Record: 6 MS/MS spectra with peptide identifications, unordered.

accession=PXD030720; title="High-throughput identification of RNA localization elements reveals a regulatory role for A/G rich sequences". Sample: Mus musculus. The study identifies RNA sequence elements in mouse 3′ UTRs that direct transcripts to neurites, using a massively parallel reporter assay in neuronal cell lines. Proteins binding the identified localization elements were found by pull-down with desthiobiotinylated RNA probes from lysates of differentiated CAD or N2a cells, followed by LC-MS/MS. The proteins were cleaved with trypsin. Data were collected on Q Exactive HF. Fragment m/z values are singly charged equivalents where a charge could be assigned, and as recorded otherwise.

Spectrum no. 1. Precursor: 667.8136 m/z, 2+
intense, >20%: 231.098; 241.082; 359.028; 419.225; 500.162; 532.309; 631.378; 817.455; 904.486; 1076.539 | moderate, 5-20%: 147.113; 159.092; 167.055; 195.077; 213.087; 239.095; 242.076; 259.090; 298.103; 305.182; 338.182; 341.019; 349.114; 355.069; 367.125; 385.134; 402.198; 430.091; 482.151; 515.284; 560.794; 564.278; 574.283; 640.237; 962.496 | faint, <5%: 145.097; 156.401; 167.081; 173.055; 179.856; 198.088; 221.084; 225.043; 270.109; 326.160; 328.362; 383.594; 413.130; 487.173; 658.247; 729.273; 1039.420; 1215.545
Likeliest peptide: EEGDSWVLNGTK (prob. 99%)
Theoretical neutral mass: 1333.6150 Da
Taxon: Mus musculus
Measured neutral mass: 1333.613 Da
Residues the ladder does not order: G3-D4, G10-T11
Assignments:
mz,ion
147.113,y1
159.092,Imm-W
173.055,int(GD)
231.098,a2
241.082,b2-H2O
259.090,b2
298.103,b3-H2O
305.182,y3
402.198,y4-NH3
413.130,b4-H2O
419.225,y4
500.162,b5-H2O
515.284,y5-NH3
532.309,y5
631.378,y6
817.455,y7
904.486,y8
1076.539,y10

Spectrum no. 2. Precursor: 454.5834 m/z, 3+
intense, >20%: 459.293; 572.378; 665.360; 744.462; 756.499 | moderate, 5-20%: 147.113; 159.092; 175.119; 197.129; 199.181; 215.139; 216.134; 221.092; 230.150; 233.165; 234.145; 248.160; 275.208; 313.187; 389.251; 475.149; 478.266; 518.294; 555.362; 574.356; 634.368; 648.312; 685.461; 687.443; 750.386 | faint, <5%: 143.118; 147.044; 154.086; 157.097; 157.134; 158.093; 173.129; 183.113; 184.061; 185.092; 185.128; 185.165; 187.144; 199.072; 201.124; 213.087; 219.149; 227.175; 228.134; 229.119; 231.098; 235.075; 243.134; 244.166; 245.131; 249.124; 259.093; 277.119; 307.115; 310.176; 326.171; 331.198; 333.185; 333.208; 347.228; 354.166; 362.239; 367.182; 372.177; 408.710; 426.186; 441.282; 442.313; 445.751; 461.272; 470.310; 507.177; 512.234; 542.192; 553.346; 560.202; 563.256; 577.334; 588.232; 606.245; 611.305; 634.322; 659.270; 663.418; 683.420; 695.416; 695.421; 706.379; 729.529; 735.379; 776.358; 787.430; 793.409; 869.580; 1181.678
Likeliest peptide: APRM(+15.99)GLFNPSKK (prob. 90%)
Theoretical neutral mass: 1360.7285 Da
Taxon: Mus musculus
Measured neutral mass: 1360.728 Da
Residues the ladder does not order: A1-N8
Assignments:
mz,ion
147.113,y1
230.150,y4++
275.208,y2
313.187,int(PSK)
362.239,y3
441.282,y4-H2O
459.293,y4
512.234,b5-NH3

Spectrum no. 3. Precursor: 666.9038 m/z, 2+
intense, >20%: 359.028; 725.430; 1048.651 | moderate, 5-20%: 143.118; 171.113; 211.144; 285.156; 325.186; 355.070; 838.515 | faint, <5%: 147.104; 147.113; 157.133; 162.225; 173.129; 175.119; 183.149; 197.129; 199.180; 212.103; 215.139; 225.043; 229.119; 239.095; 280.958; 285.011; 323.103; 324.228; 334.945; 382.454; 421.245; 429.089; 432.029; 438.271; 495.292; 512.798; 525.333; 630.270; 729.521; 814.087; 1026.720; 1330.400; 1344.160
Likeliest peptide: AVNPILPPTGVVR (prob. 90%)
Theoretical neutral mass: 1331.7925 Da
Taxon: Mus musculus
Measured neutral mass: 1331.793 Da
Residues the ladder does not order: A1-V2, P4-I5, P7-V12
Assignments:
mz,ion
143.118,a2
171.113,b2
175.119,y1
183.149,int(PI-CO)
211.144,int(PI)
212.103,int(NP)
285.156,b3
324.228,int(PIL)
325.186,int(NPI)
438.271,int(NPIL)
495.292,b5
725.430,y7
838.515,y8
1048.651,y10

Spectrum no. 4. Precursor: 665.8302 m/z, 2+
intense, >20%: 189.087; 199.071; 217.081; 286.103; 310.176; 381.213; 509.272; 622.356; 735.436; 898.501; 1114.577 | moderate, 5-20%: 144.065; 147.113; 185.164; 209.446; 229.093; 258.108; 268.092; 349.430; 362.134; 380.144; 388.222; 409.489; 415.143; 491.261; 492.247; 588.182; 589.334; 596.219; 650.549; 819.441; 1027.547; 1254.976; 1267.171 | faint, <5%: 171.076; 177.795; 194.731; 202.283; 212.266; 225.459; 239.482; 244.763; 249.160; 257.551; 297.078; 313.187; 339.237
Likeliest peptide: DTSEYIIQAYK (prob. 99%)
Theoretical neutral mass: 1329.6452 Da
Taxon: Mus musculus
Measured neutral mass: 1329.646 Da
Residues the ladder does not order: D1-T2
Assignments:
mz,ion
147.113,y1
189.087,a2
199.071,b2-H2O
217.081,b2
286.103,b3-H2O
310.176,y2
313.187,int(IQA)
362.134,int(SEY-H2O)
380.144,int(SEY)
381.213,y3
415.143,b4-H2O
491.261,y4-H2O
492.247,y4-NH3
509.272,y4
596.219,b5
622.356,y5
735.436,y6
898.501,y7
1027.547,y8
1114.577,y9

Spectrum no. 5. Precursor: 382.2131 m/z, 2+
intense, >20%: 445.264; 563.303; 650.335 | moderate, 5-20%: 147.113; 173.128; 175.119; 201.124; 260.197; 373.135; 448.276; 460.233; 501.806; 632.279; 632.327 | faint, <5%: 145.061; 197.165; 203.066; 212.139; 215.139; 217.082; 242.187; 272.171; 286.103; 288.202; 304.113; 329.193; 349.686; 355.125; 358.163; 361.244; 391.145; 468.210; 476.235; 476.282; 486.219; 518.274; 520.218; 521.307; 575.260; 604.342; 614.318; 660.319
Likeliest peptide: LSDSTLK (prob. 99%)
Theoretical neutral mass: 762.4123 Da
Taxon: Mus musculus
Measured neutral mass: 762.412 Da
Residues the ladder does not order: none
Assignments:
mz,ion
147.113,y1
173.128,a2
201.124,b2
203.066,int(SD)
215.139,int(TL)
242.187,y2-H2O
260.197,y2
286.103,int(DST-H2O)
304.113,int(DST)
361.244,y3
391.145,int(SDST)
448.276,y4
486.219,b5-H2O
563.303,y5
632.327,y6-H2O
650.335,y6

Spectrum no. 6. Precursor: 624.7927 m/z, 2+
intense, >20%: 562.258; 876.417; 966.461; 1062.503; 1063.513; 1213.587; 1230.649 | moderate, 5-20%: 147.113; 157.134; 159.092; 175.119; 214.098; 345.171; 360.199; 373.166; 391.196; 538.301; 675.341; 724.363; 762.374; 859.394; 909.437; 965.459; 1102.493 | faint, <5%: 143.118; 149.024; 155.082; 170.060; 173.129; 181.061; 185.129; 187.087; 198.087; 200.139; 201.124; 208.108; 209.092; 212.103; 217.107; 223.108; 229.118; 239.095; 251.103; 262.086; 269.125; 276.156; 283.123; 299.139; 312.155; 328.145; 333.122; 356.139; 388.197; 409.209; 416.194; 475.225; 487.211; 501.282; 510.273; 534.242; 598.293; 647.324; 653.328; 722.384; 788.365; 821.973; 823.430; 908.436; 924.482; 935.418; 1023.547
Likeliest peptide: WWNSLSDGQR (prob. 99%)
Theoretical neutral mass: 1247.5683 Da
Taxon: Mus musculus
Measured neutral mass: 1247.571 Da
Residues the ladder does not order: G8-Q9
Assignments:
mz,ion
159.092,Imm-W
175.119,y1
345.171,a2
360.199,y3
373.166,b2
475.225,y4
487.211,b3
562.258,y5
675.341,y6
762.374,y7
859.394,y8-NH3
876.417,y8
1062.503,y9